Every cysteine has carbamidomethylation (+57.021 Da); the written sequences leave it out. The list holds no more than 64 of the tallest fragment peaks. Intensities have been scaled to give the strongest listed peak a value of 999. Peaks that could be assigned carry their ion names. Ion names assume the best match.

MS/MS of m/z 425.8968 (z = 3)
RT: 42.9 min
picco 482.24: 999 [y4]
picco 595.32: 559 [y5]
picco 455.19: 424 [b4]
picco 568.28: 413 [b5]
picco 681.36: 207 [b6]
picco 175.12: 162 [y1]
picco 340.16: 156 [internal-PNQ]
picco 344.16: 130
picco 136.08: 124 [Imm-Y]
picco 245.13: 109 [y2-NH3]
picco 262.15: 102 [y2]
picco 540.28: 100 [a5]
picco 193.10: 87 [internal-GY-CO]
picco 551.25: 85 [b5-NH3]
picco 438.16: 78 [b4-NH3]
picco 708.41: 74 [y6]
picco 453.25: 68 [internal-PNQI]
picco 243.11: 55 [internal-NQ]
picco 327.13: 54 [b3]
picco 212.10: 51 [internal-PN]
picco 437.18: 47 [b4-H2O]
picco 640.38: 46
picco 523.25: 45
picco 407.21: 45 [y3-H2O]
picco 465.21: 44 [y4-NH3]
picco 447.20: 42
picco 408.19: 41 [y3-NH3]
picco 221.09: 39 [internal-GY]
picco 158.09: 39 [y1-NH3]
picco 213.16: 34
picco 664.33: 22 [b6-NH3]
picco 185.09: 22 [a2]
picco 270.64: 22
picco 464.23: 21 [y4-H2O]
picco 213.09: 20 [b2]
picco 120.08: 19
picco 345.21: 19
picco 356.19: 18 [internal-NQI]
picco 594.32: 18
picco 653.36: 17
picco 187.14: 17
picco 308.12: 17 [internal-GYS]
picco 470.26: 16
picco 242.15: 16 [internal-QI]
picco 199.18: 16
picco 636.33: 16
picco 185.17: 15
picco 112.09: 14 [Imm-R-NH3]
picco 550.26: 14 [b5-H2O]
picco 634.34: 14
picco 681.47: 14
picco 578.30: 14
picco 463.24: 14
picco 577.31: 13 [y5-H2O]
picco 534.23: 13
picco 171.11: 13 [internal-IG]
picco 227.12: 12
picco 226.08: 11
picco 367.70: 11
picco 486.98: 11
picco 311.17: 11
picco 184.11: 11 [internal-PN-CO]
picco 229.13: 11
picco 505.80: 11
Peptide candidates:
1) DPNQILIGYSR [0.99]
Calculated mass: 1274.6619 Da
Mass error: +5.2 ppm
Share of listed intensity explained: 88%
Backbone bonds with an ion: 8 of 10
Protein match: LLGL scribble cell polarity complex component 2 (LLGL2, Q6P1M3)
Location: 200-210
Protein's organism: Homo sapiens
Measured neutral mass: 1274.669 Da
Residues the ladder does not order: D1-P2, G8-Y9

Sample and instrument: The material is from Homo sapiens. Cleavage enzyme: trypsin. Tandem mass spectra were obtained by HCD.